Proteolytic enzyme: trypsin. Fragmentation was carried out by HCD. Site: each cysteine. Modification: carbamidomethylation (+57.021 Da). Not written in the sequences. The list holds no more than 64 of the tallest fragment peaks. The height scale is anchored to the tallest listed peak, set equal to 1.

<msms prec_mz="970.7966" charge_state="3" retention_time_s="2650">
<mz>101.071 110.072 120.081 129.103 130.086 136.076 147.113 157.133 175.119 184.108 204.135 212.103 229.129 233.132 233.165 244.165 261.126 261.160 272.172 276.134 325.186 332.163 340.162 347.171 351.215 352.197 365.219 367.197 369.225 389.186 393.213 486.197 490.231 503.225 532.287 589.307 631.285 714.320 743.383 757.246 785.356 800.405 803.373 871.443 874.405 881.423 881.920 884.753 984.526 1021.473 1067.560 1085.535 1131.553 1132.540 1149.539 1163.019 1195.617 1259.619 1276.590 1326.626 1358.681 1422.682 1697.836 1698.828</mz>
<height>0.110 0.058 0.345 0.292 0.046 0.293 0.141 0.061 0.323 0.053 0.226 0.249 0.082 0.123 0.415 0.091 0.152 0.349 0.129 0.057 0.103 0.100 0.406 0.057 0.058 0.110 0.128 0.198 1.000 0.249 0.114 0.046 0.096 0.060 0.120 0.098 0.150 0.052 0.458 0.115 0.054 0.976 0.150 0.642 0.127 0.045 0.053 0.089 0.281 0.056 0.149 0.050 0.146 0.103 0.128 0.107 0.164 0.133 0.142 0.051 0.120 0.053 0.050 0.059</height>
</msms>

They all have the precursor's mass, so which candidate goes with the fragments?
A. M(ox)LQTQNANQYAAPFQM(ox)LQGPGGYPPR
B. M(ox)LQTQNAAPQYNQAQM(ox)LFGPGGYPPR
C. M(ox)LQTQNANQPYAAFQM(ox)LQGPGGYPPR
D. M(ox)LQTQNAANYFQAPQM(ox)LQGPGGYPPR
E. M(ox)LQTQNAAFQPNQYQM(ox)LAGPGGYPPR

E
The number of matched b and y ions is 11 for A, 12 for B, 11 for C, 12 for D and 20 for E.

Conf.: 99%
Explained peaks:
101.07  imm(Q)
120.08  imm(F)
136.08  imm(Y)
175.12  y(1)
184.11  internal-PN-28
212.10  internal-PN
233.13  a(2)
261.13  b(2)
272.17  y(2)
276.13  internal-FQ
325.19  b(3)-64
332.16  internal-M(ox)LA
340.16  internal-QPN
347.17  internal-AFQ
351.22  y(3)-18
352.20  y(3)-17
369.23  y(3)
389.19  b(3)
490.23  b(4)
503.23  internal-PNQY
532.29  y(4)
589.31  y(5)
631.29  internal-PNQYQ
714.32  b(6)-18
743.38  y(7)
785.36  b(7)-18
800.41  y(8)
803.37  b(7)
871.44  y(9)
874.41  b(8)
881.42  y(16)^2
881.92  y(16)^2+i
984.53  y(10)
1021.47  b(9)
1067.56  y(11)-64
1085.54  b(10)-64
1131.55  y(11)
1149.54  b(10)
1195.62  y(12)-64
1259.62  y(12)
1358.68  y(13)-64
1422.68  y(13)
1697.84  y(16)-64
1698.83  y(16)-64+i